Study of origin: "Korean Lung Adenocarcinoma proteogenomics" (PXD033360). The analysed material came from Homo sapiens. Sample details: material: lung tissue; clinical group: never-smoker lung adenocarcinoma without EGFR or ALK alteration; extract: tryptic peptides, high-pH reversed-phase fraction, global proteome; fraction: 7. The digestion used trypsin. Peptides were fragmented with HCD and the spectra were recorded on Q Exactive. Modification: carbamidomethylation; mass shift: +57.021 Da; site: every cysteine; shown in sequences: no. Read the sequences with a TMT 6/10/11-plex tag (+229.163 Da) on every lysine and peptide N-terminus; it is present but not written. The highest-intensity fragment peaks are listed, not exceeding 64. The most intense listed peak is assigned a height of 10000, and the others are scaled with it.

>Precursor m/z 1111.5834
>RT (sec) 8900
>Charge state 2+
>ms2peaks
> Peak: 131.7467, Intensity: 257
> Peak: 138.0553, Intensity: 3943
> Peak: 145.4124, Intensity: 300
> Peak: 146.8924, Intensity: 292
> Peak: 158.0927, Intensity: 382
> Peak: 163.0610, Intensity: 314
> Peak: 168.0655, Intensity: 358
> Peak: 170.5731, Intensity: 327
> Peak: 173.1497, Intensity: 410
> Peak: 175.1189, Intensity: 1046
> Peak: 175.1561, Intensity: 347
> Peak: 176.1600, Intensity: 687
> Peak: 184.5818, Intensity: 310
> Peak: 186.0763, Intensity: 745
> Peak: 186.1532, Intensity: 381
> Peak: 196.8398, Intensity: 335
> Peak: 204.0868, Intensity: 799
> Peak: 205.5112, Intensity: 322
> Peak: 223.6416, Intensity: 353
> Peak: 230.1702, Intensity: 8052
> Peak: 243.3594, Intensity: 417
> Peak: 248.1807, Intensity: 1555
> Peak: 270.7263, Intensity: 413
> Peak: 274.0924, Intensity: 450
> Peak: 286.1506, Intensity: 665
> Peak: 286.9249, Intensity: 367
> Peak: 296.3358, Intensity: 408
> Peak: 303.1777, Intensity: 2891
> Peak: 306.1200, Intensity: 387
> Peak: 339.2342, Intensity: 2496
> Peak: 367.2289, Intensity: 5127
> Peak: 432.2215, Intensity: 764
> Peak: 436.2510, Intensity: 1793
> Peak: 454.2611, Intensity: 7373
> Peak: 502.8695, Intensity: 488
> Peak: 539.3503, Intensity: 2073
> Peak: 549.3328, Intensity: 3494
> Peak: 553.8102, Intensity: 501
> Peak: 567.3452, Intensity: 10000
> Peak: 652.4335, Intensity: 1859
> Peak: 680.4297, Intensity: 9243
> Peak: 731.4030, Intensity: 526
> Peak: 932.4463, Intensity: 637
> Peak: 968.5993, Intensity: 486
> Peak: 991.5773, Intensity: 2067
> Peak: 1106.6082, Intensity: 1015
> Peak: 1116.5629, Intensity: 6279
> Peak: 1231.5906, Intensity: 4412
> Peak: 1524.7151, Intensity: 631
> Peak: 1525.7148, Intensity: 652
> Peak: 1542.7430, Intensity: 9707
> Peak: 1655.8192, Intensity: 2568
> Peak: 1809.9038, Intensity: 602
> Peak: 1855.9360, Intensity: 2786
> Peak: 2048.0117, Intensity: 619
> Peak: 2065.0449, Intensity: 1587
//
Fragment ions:
- 175.1189: y(1)
- 303.1777: y(2)
- 432.2215: y(3)
- 932.4463: y(8)
- 1116.5629: y(10)
- 1231.5906: y(11)
- 1542.7430: y(14)
- 1655.8192: y(15)
- 1855.9360: y(17)
- 367.2289: b(1)
- 454.2611: b(2)
- 567.3452: b(3)
- 680.4297: b(4)
- 991.5773: b(7)
- 1106.6082: b(8)
- 731.4030: b(12)^2+
- 158.0927: y(1)-NH3
- 286.1506: y(2)-NH3
- 1524.7151: y(14)-H2O
- 1525.7148: y(14)-NH3
- 436.2510: b(2)-H2O
- 549.3328: b(3)-H2O
- 339.2342: a(1)
- 539.3503: a(3)
- 652.4335: a(4)
- 230.1702: intact tag
Candidate: HSLLPVDDAINGLSEEQR 99%
Mods: only the fixed ones; Chemical formula: C92[13C]4H157N26[15N]O33; Monoisotopic mass: 2221.1542 Da; Mass error: -0.9 ppm; Share of listed intensity explained: 83%; Cleavages seen: 11 of 17; Protein match: Isovaleryl-CoA dehydrogenase, mitochondrial (IVD, P26440); Protein positions: 33-50; Protein's organism: Homo sapiens; Measured neutral mass: 2221.152 Da